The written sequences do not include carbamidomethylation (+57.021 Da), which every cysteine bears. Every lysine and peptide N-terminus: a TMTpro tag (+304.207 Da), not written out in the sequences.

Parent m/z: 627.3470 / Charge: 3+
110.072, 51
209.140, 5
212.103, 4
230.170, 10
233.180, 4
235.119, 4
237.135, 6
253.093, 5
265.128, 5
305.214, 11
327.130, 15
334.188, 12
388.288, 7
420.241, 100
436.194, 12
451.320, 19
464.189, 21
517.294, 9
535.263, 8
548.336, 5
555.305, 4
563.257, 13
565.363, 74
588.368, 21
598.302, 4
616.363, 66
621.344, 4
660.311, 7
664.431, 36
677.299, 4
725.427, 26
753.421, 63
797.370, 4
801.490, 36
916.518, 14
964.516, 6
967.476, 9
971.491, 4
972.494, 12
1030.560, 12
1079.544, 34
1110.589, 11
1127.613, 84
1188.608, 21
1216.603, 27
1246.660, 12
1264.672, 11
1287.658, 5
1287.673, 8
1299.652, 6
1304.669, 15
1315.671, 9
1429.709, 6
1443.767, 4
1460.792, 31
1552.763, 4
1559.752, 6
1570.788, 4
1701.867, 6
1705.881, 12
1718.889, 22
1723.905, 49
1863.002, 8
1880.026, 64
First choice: DPVHPNDHVNK
Confidence in the match: high
Theoretical neutral mass: 1879.0197 Da; Precursor error: -0.3 ppm; Explained intensity: 82%; Backbone bonds with an ion: 10 of 10; Neutral mass: 1879.019 Da; Order taken from the database: none
Peak labels: 110.072 is Imm-H, 209.140 is internal VH-CO, 212.103 is internal PN, 235.119 is internal HP, 237.135 is internal VH, 253.093 is internal DH, 305.214 is whole tag, 327.130 is internal PND, 334.188 is internal PVH, 420.241 is b1+, 451.320 is y1+, 464.189 is internal HPND, 517.294 is b2+, 548.336 is y2-NH3+, 555.305 is y7-H2O++, 563.257 is internal PNDHV, 565.363 is y2+, 588.368 is a3+, 616.363 is b3+, 621.344 is prec-H2O+++, 660.311 is internal PVHPND, 664.431 is y3+, 677.299 is internal PNDHVN, 725.427 is a4+, 753.421 is b4+, 801.490 is y4+, 916.518 is y5+, 964.516 is b6+, 1030.560 is y6+, 1079.544 is b7+, 1110.589 is y7-NH3+, 1127.613 is y7+, 1188.608 is a8+, 1216.603 is b8+, 1246.660 is y8-H2O+, 1264.672 is y8+, 1287.673 is a9+, 1315.671 is b9+, 1429.709 is b10+, 1443.767 is y10-NH3+, 1460.792 is y10+, 1880.026 is prec+

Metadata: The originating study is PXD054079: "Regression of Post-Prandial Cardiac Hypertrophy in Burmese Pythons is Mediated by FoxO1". The sample is from Python bivittatus. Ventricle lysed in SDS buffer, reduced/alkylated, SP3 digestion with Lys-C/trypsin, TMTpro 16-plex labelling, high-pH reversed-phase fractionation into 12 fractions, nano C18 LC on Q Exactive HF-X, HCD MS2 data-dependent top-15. The sample: material: heart ventricle tissue; mixed: pooled feeding timepoints (TMT multiplex). For digestion, trypsin was used. Mass spectrometer: Q Exactive HF-X. Note that fragments of known charge are reported as if singly charged.